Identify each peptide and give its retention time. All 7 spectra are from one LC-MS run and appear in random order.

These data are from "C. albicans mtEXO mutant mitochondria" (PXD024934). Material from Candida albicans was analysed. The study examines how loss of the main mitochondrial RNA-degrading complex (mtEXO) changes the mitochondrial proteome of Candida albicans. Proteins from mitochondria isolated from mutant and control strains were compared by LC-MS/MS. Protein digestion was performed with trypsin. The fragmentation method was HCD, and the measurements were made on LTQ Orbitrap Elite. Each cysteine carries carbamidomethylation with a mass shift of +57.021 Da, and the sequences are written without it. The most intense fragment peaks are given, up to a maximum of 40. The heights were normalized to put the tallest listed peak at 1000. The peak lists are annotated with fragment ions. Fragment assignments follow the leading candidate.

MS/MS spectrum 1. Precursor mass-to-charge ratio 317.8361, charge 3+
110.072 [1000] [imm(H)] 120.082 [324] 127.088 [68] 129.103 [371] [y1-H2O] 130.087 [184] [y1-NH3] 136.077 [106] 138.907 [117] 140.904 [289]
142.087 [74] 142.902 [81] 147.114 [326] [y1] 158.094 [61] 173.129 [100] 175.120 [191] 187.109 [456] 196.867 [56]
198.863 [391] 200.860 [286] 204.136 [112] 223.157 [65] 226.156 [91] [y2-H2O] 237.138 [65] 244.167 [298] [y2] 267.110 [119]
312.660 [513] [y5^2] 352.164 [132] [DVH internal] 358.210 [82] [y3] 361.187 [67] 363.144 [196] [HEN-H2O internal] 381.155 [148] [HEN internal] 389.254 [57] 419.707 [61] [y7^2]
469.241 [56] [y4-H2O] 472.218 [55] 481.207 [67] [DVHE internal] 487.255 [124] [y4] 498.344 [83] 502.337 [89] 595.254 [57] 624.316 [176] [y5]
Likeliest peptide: IDVHENPK
Conf.: 99%
Competing matches: none found
RT: 21.9 min

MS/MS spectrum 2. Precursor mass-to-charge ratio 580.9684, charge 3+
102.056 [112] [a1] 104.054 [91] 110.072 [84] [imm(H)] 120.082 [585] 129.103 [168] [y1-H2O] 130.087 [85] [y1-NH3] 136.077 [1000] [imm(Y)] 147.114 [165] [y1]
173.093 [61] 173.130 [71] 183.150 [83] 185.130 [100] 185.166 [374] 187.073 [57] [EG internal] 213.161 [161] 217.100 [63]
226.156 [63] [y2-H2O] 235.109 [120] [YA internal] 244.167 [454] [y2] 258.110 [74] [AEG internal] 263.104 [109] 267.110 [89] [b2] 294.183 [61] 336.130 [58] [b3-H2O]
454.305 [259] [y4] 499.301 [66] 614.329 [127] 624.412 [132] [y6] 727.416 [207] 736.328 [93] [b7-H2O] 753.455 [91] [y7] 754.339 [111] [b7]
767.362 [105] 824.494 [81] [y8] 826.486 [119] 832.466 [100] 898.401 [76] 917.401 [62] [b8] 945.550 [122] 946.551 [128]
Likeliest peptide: EHSIETGYAEGIPLPK
Conf.: 99%
Competing matches: none found
RT: 78.4 min

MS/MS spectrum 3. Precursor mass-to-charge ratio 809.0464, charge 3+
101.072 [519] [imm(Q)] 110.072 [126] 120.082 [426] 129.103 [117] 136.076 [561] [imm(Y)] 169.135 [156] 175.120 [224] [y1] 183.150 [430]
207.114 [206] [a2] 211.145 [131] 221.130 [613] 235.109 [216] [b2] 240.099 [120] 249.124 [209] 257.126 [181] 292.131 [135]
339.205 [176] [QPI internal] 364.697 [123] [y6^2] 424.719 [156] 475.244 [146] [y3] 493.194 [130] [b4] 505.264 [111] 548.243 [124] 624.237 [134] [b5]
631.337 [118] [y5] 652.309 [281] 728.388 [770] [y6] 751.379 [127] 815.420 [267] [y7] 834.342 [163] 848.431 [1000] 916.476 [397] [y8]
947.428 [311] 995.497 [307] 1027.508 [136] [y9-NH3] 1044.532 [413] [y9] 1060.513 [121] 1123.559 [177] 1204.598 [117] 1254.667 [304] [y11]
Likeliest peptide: YAEEMYQQQPIQTSPGVWNR
Conf.: 90%
Competing matches: none found
Probably mixed in: TFTTVADHQTTVQFPVYQGER/3 at m/z 809.07, with b2 249.124, y5 652.309, y6 751.379, y7 848.431, y8 995.497, y9 1123.559
RT: 90.3 min

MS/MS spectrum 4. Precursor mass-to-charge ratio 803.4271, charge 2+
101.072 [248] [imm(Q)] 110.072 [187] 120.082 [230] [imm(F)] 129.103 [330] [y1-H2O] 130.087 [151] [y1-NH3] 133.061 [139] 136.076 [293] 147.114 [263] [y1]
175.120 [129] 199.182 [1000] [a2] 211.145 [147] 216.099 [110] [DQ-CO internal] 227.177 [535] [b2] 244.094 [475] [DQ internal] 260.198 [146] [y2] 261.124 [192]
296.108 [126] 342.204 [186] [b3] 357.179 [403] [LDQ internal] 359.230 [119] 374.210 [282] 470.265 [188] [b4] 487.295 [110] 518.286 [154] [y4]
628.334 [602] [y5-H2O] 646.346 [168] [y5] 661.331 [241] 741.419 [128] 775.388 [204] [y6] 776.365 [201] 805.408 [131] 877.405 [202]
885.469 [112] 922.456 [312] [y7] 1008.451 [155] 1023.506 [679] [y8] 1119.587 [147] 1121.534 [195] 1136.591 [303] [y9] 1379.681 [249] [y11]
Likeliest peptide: ILDQLTFEQEEIK
Conf.: 99%
Competing matches: none found
RT: 101.6 min

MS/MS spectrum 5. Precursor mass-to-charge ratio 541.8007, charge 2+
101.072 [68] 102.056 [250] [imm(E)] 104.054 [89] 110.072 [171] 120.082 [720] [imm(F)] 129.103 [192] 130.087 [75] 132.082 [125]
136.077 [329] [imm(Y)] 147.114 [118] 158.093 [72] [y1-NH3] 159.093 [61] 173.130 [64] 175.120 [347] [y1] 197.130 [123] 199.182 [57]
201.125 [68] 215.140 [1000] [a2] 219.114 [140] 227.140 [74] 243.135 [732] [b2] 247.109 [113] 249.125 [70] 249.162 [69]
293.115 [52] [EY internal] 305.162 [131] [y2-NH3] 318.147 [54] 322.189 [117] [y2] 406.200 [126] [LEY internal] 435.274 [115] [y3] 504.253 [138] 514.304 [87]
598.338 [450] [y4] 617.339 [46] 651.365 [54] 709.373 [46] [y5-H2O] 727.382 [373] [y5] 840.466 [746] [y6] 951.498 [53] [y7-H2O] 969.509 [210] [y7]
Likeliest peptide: LELEYIFR
Conf.: 99%
Competing matches: none found
RT: 120.8 min

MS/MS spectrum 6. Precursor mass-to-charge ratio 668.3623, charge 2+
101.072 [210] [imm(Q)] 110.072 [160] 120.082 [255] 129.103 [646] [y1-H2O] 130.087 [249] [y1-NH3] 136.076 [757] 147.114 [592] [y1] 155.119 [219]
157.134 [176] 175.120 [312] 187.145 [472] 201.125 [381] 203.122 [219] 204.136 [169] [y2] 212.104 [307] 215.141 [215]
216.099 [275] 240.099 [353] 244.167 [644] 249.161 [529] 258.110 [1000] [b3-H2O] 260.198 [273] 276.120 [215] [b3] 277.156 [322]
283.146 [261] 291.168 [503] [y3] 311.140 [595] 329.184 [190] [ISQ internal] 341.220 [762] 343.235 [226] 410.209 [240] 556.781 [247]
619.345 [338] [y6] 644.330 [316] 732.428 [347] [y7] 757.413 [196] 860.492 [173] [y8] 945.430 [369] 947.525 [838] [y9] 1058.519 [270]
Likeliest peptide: SSTISQINTISGK
Conf.: 99%
Competing matches: none found
RT: 54.7 min

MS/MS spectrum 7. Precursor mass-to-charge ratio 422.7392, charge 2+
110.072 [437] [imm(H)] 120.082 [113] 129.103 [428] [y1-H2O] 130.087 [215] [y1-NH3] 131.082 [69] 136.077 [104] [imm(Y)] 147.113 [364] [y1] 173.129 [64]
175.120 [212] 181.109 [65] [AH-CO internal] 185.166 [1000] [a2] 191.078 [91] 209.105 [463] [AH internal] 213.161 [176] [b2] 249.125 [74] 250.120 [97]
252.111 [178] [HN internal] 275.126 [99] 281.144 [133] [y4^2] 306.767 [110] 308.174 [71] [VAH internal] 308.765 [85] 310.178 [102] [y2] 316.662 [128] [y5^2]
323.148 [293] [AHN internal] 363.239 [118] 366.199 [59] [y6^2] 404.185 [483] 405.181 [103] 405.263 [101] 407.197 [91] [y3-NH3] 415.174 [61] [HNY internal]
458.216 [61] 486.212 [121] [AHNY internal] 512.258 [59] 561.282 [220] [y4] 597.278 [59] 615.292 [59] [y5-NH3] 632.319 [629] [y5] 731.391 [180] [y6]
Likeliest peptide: LVAHNYK
Conf.: 98%
Competing matches: none found
RT: 19.2 min